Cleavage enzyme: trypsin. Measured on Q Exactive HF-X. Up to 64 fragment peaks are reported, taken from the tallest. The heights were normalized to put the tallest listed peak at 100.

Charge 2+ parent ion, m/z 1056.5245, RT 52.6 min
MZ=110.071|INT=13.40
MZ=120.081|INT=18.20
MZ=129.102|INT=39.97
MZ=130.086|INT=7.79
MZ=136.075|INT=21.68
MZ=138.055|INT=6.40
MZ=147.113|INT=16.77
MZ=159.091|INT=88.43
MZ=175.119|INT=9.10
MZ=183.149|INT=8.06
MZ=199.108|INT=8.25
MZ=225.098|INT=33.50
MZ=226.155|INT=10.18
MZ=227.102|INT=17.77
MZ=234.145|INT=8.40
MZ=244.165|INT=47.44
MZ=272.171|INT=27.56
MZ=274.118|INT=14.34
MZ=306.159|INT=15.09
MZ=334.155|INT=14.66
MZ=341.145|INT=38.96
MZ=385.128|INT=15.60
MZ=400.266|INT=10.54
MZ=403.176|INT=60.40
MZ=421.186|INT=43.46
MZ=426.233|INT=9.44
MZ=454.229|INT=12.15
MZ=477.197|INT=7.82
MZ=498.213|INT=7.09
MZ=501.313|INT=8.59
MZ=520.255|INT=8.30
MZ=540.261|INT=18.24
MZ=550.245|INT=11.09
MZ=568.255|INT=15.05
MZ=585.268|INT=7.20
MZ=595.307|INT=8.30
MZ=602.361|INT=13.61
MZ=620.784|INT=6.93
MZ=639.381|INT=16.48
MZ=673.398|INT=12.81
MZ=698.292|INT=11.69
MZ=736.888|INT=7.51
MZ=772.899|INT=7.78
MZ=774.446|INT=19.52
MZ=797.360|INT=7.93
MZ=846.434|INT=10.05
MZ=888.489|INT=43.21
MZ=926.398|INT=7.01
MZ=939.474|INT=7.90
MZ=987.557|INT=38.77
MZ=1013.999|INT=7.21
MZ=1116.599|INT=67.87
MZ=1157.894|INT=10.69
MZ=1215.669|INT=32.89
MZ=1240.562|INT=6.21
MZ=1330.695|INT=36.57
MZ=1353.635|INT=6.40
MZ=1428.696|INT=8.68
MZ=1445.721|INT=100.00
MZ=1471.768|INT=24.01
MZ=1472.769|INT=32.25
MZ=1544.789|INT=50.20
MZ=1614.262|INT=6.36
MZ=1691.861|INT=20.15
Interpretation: FSWFVDDVEVNTATTKPR
Estimated probability: 99%
Modified residues: none; Elemental formula: C96H142N24O30; Matched intensity: 64%; Cleavages seen: 16 of 17; Order not fixed by the main ion series: F1-S2
Fragment ions:
120.081 → imm(F)
159.091 → imm(W)
175.119 → y1
226.155 → int(KP)
272.171 → y2
274.118 → int(SW)
306.159 → int(WF-CO)
334.155 → int(WF)
400.266 → y3
403.176 → b3-H2O
421.186 → b3
477.197 → int(FVDD)
501.313 → y4
520.255 → int(SWFV)
540.261 → a4
550.245 → b4-H2O
568.255 → b4
602.361 → y5
673.398 → y6
772.899 → y14++
774.446 → y7
846.434 → y15++
888.489 → y8
939.474 → y16++
987.557 → y9
1116.599 → y10
1215.669 → y11
1330.695 → y12
1428.696 → y13-NH3
1445.721 → y13
1544.789 → y14
1691.861 → y15